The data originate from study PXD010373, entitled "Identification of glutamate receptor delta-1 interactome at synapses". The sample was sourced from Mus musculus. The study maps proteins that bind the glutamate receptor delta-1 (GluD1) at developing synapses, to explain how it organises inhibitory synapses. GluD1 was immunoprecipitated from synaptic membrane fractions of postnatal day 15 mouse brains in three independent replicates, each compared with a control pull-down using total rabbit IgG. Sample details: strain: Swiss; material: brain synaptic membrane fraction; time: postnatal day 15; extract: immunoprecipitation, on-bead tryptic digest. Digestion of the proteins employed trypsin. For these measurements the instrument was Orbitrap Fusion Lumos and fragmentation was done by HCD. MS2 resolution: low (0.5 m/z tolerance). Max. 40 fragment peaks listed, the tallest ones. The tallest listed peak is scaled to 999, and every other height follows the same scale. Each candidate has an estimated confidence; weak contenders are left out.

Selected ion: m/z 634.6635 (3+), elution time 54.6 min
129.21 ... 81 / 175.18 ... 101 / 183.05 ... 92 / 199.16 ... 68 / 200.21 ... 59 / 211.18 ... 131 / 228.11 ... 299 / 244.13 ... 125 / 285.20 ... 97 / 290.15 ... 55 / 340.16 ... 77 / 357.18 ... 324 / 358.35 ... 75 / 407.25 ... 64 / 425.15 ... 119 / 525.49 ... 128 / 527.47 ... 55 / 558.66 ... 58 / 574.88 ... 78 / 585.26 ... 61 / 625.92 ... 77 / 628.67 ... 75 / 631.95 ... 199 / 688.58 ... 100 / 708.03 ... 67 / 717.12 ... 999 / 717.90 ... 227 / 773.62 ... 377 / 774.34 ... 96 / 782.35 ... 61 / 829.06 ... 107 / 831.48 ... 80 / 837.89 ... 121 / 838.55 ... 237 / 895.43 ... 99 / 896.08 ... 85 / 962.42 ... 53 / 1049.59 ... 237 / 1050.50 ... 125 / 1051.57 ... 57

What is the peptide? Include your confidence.
LNEIGLNVSMDGQLKDR
Est. probability: 0.99
Competing matches: none

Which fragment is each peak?
175.18 (y1), 290.15 (y2), 831.48 (y7), 962.42 (y8), 1049.59 (y9), 525.49 (y9^2), 574.88 (y10^2), 631.95 (y11^2), 688.58 (y12^2), 717.12 (y13^2), 773.62 (y14^2), 837.89 (y15^2), 895.43 (y16^2), 228.11 (b2), 357.18 (b3), 708.03 (y13-18^2), 829.06 (y15-18^2), 211.18 (b2-17), 340.16 (b3-17), 628.67 (precursor-18^3), 358.35 (b3 isotope), 1050.50 (y9 isotope)

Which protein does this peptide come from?
Isoform 4 of Microtubule-associated protein 4 (Map4, P27546-4), residues 52 to 68; the same sequence is also encoded elsewhere (other genes: 1).

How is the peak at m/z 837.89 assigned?
The signal at m/z 837.89 is annotated y15^2: the last 15 residues (EIGLNVSMDGQLKDR), charge 2+.